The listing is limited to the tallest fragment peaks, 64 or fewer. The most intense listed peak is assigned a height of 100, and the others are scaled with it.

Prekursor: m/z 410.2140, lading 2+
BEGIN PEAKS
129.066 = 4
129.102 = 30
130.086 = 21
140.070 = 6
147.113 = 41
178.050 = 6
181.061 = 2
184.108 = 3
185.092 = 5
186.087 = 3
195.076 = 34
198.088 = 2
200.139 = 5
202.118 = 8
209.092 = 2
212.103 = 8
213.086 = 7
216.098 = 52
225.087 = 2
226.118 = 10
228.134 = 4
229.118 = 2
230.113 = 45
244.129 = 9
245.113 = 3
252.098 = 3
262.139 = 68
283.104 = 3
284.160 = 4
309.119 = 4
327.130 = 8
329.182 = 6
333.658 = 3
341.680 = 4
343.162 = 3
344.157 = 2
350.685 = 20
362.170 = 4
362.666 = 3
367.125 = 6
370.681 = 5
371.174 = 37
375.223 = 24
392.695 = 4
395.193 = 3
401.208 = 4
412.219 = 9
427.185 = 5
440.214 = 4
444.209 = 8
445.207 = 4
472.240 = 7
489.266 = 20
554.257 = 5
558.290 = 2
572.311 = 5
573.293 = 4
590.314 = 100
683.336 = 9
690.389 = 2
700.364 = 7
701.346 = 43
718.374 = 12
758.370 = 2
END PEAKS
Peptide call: TQTNIDK (prob. 0.99)
PTMs: none; Formula: C33H58N10O14; Error: +0.1 ppm; Bonds covered: 6 of 6; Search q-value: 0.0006; Precursor neutral mass: 818.413 Da
Fragment annotation:
mz,ion
147.113,y_1
262.139,y_2
375.223,y_3
489.266,y_4
590.314,y_5
718.374,y_6
230.113,b_2
445.207,b_4
558.290,b_5
129.102,y_1-H2O
130.086,y_1-NH3
244.129,y_2-H2O
245.113,y_2-NH3
472.240,y_4-NH3
573.293,y_5-NH3
700.364,y_6-H2O
701.346,y_6-NH3
350.685,y_6-H2O++
212.103,b_2-H2O
213.086,b_2-NH3
202.118,a_2
401.208,precursor-H2O++
198.088,internal TN-H2O
200.139,internal NI-CO
216.098,internal TN
228.134,internal NI
229.118,internal ID
329.182,internal TNI
343.162,internal NID
344.157,internal QTN
444.209,internal TNID

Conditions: Digestion of the proteins employed trypsin. Instrument and fragmentation method: Orbitrap Exploris 480, HCD.